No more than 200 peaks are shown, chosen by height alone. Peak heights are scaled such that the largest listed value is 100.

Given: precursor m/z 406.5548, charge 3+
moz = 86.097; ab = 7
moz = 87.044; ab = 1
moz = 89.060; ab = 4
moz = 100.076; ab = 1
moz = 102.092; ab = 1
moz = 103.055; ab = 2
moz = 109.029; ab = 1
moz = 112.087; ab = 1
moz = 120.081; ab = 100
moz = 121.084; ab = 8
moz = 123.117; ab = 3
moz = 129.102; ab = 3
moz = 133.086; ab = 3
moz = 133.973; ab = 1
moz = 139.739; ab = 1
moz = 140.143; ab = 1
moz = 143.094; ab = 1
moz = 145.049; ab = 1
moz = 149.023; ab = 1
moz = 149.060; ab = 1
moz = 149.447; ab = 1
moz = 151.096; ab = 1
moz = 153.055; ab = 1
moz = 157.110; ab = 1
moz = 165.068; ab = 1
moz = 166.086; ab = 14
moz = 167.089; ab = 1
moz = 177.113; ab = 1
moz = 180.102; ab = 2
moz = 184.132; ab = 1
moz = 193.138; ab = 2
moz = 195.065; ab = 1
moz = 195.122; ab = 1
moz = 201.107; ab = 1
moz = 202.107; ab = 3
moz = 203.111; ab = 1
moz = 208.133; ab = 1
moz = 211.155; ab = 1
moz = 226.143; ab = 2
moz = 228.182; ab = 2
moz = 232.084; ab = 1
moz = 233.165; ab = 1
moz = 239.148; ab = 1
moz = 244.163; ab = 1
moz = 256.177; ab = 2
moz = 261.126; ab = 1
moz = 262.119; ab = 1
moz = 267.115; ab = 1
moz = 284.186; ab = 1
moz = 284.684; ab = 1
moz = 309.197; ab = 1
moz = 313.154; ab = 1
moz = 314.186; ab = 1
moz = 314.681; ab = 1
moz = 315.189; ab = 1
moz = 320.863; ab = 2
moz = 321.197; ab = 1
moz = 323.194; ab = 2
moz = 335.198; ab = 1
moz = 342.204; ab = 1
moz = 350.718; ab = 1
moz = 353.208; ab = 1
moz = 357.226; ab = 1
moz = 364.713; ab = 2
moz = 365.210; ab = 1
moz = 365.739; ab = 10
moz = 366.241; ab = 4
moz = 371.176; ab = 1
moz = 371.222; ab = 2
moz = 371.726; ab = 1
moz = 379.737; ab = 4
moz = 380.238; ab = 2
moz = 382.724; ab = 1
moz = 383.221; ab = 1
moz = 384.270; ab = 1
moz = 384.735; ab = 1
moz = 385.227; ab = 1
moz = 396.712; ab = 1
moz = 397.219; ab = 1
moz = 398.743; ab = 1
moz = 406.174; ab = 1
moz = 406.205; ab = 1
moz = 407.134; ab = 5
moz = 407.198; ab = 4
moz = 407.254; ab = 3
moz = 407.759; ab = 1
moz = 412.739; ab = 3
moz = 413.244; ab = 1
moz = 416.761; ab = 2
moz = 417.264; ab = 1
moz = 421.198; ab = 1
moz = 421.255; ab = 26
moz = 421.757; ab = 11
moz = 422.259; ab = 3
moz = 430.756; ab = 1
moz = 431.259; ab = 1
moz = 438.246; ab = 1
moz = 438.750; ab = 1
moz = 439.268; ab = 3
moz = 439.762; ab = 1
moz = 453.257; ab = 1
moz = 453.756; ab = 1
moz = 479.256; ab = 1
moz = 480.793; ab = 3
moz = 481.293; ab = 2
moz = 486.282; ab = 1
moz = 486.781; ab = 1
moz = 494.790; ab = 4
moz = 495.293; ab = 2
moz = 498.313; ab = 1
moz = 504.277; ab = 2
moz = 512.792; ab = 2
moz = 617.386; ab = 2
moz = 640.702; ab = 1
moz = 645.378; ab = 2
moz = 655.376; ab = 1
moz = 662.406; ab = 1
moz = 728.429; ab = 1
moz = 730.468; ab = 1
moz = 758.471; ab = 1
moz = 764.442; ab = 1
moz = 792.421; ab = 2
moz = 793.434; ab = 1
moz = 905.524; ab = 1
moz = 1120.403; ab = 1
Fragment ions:
- y1, 166.086
- y2, 313.154
- b2, 256.177
- b3, 384.270
- b4, 498.313
- b5, 645.378
- b5++, 323.194
- b6, 758.471
- b6++, 379.737
- b7++, 453.257
- b2-NH3, 239.148
- b2-NH3++, 120.081
- b5-H2O++, 314.186
- b5-NH3++, 314.681
- b6-NH3++, 371.222
- a2, 228.182
- a5, 617.386
- a6, 730.468
- parent-CH4SO+++, 385.227
- internal LM(ox), 261.126
- internal NF, 262.119
- immonium L/I, 86.097
- immonium R-NH3, 112.087
- y1 M+1, 167.089
- b6-NH3++ M+1, 371.726
- b6++ M+1, 380.238
- b7++ M+1, 453.756
Call: RVKNFLM(ox)FF
Estimated probability: 99%
Other contenders: none
Modified residues: oxidation on M7 | Elemental formula: C59H88N14O12S | Error: -0.1 ppm | Intensity explained: 45% | Bond coverage: 7 of 8 | Order taken from the database: R1-V2

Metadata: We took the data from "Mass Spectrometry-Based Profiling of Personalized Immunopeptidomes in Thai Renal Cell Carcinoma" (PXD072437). The sample was obtained from Homo sapiens. Conditions of this sample: material: kidney tumour tissue; clinical group: renal cell carcinoma; extract: HLA class I immunopeptides (W6/32 immunoprecipitation); fraction: 11. No protease was used to prepare these peptides. Data were collected on Q Exactive HF.